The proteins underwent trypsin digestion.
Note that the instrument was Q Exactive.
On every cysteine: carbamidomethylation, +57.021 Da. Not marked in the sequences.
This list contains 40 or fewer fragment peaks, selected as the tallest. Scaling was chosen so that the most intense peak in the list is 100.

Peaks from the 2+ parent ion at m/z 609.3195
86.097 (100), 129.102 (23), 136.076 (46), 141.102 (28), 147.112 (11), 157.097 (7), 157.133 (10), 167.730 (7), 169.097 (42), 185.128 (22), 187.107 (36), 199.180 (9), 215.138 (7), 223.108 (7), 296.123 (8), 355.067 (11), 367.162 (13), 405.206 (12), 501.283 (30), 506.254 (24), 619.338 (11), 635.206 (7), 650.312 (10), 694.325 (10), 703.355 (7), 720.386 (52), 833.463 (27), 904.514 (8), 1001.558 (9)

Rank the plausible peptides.
1. ESPALTLTTER: confident

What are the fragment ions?
- imm. L/I, 86.097
- y6, 720.386
- internal PA, 169.097
- y9^2, 501.283
- internal PA-CO, 141.102
- y7, 833.463
- y4, 506.254
- internal AL, 185.128
- b4-H2O, 367.162
- y3, 405.206
- y5, 619.338
- internal AL-CO, 157.133
- y9, 1001.558
- b3-H2O, 296.123
- y8, 904.514
- y6-NH3, 703.355
- internal LT, 215.138

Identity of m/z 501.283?
m/z 501.283 represents y9^2, namely the last 9 residues (PALTLTTER), charge 2+.

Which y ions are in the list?
y3, y4, y5, y6, y7, y8 and y9.